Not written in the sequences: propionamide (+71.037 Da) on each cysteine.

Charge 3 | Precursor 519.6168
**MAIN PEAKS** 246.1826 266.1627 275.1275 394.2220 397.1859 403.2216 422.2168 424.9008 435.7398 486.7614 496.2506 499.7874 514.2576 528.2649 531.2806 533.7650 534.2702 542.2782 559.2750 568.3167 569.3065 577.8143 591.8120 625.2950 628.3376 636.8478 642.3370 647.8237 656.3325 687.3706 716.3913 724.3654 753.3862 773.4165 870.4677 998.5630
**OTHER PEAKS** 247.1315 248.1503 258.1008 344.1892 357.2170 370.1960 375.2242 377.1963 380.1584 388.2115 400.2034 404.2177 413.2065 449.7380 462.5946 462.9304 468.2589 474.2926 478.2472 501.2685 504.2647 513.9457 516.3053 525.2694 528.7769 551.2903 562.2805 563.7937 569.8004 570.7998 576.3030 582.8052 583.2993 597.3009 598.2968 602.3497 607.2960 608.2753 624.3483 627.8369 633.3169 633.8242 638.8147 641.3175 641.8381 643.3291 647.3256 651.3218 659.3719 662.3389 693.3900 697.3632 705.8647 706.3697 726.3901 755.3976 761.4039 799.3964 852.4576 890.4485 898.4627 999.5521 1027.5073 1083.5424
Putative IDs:
* GNIHHKPGGGQVEVK - secure
Modified residues: none
Formula: C67H109N23O20
Matched intensity: 71%
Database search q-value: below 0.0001
From protein: Microtubule-associated protein tau (MAPT, P10636)
Position in protein: 643-657
Species: Homo sapiens
Peptide ends: one end was not made by the enzyme
Residues whose order the peaks leave open: G1-N2
Fragment ions: y2 (246.1826), internal HH-CO (247.1315), internal HK (266.1627), internal HH (275.1275), b6 2+ (344.1892), y3-H2O (357.2170), y3 (375.2242), internal IHH (388.2115), a4 (394.2220), internal PGGGQ (397.1859), internal HHK (403.2216), b4 (422.2168), y12 3+ (424.9008), y9 2+ (435.7398), b9 2+ (449.7380), y13 3+ (462.5946), y13 3+ isotope (462.9304), y4 (474.2926), b10 2+ (478.2472), internal PGGGQV (496.2506), y10 2+ (499.7874), prec-NH3 3+ (513.9457), internal IHHK (516.3053), a5 (531.2806), b11-NH3 2+ (533.7650), b11-NH3 2+ isotope (534.2702), b11 2+ (542.2782), b5 (559.2750), y11 2+ (568.3167), b12-H2O 2+ (582.8052), b12-NH3 2+ (583.2993), b12 2+ (591.8120), y5 (602.3497), y12-H2O 2+ (627.8369), y12-NH3 2+ (628.3376), y12 2+ (636.8478), y6-NH3 (642.3370), b13-H2O 2+ (647.3256), b13-NH3 2+ (647.8237), b13 2+ (656.3325), y6 (659.3719), b6 (687.3706), y13 2+ (693.3900), b14-NH3 2+ (697.3632), b14 2+ (705.8647), b14 2+ isotope (706.3697), y7 (716.3913), y8-H2O (755.3976), y8 (773.4165), y9-H2O (852.4576), y9 (870.4677), b9 (898.4627), y10 (998.5630), b11 (1083.5424)

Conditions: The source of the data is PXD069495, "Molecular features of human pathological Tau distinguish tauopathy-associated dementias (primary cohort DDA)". Source organism: Homo sapiens. Sample conditions: material: cerebral cortex; clinical group: chronic traumatic encephalopathy; extract: sarkosyl-insoluble fraction. The proteins had been digested by trypsin. For these measurements the instrument was timsTOF Pro.